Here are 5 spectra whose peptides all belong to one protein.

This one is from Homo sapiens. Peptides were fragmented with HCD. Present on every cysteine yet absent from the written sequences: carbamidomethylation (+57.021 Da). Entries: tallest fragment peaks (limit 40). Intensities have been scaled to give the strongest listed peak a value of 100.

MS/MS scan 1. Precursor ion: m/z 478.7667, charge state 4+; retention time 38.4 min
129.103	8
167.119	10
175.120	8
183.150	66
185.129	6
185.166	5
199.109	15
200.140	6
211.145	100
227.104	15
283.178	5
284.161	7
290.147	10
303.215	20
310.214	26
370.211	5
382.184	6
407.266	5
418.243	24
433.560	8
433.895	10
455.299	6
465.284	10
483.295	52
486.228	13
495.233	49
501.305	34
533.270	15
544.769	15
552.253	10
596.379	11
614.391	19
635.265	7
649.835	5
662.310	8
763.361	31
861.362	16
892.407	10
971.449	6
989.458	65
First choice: KASLTIPLVPETEDDRK 0.99
Matched peaks: 303.215: y2; 418.243: y3; 533.270: y4; 662.310: y5; 763.361: y6; 382.184: y6++; 892.407: y7; 989.458: y8; 495.233: y8++; 544.769: y9++; 649.835: y11++; 433.560: y11+++; 200.140: b2; 501.305: b5; 614.391: b6; 129.103: y1-H2O; 971.449: y8-H2O; 486.228: y8-H2O++; 483.295: b5-H2O; 596.379: b6-H2O; 183.150: int(IP-CO); 199.109: int(PE-CO); 211.145: int(IP); 227.104: int(PE); 310.214: int(PLV); 407.266: int(PLVP); 433.895: y11+++ 13C

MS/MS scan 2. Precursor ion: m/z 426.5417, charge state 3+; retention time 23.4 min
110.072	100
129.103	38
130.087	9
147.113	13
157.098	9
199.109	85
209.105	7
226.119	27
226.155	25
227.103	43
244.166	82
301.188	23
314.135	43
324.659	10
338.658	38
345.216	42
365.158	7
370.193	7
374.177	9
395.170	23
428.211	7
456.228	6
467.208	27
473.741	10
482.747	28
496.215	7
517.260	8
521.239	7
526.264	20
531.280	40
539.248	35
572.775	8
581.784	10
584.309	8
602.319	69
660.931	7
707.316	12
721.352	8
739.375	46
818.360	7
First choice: PESPQHAADTPK 0.99
Matched peaks: 147.113: y1; 244.166: y2; 345.216: y3; 531.280: y5; 602.319: y6; 739.375: y7; 370.193: y7++; 482.747: y9++; 526.264: y10++; 227.103: b2; 314.135: b3; 539.248: b5; 338.658: b6++; 374.177: b7++; 467.208: b9++; 129.103: y1-H2O; 130.087: y1-NH3; 226.155: y2-H2O; 584.309: y6-H2O; 473.741: y9-H2O++; 517.260: y10-H2O++; 581.784: y11-H2O++; 521.239: b5-H2O; 199.109: a2; 209.105: int(HA); 226.119: int(PQ); 395.170: int(HAAD); 110.072: imm H

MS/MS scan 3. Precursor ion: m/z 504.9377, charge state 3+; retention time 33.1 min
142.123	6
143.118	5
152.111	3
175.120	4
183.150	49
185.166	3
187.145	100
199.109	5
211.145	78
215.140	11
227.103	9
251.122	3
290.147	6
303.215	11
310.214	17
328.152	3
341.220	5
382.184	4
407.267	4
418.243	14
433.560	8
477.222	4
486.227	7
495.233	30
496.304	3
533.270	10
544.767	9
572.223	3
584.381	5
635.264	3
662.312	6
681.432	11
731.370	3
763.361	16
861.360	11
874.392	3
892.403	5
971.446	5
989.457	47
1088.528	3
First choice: TIPLVPETEDDRK 0.99
Matched peaks: 303.215: y2; 152.111: y2++; 418.243: y3; 533.270: y4; 662.312: y5; 763.361: y6; 382.184: y6++; 892.403: y7; 989.457: y8; 495.233: y8++; 1088.528: y9; 544.767: y9++; 433.560: y11+++; 215.140: b2; 874.392: y7-H2O; 971.446: y8-H2O; 486.227: y8-H2O++; 407.267: b4-H2O; 187.145: a2; 183.150: int(IP-CO); 199.109: int(PE-CO); 211.145: int(IP); 227.103: int(PE); 310.214: int(PLV); 328.152: int(PET); 572.223: int(PETED)

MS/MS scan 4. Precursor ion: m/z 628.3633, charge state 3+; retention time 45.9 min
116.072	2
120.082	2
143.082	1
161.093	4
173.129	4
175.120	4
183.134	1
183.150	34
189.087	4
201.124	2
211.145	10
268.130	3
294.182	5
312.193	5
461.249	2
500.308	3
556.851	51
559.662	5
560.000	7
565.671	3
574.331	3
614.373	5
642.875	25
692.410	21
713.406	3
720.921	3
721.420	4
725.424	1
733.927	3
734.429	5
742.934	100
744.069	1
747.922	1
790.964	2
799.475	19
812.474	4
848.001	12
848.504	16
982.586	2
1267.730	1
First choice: TSPITVGDLGIVRRRSR 0.90
Matched peaks: 175.120: y1; 500.308: y8++; 556.851: y9++; 614.373: y10++; 642.875: y11++; 692.410: y12++; 742.934: y13++; 799.475: y14++; 848.001: y15++; 565.671: y15+++; 189.087: b2; 713.406: y5-NH3; 812.474: y6-NH3; 982.586: y8-NH3; 1267.730: y11-NH3; 733.927: y13-H2O++; 734.429: y13-NH3++; 790.964: y14-NH3++; 268.130: b3-H2O; 161.093: a2; 848.504: y15++ 13C

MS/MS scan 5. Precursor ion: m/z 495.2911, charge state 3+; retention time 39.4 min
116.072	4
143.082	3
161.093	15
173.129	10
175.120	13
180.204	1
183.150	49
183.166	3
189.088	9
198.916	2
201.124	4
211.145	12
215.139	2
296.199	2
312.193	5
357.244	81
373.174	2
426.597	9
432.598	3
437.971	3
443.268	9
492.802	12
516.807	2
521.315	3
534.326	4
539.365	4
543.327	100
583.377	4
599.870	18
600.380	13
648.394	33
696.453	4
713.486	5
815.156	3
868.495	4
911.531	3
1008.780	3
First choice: TSPITVGDLGIVRR 0.99
Matched peaks: 175.120: y1; 713.486: y6; 357.244: y6++; 443.268: y8++; 492.802: y9++; 543.327: y10++; 599.870: y11++; 648.394: y12++; 432.598: y12+++; 189.088: b2; 696.453: y6-NH3; 868.495: y8-NH3; 534.326: y10-H2O++; 161.093: a2; 173.129: int(TV-CO); 183.150: int(PI-CO); 201.124: int(TV); 211.145: int(PI); 215.139: int(IT); 312.193: int(PIT); 373.174: int(TVGD)

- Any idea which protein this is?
  Probable splicing factor YJU2B (YJU2B, P13994).

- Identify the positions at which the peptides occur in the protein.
  KASLTIPLVPETEDDRK (210-226), TIPLVPETEDDRK (214-226), TSPITVGDLGIVRR (285-298), TSPITVGDLGIVRRRSR (285-301), PESPQHAADTPK (304-315).

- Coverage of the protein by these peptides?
  46 out of 396 residues (12%).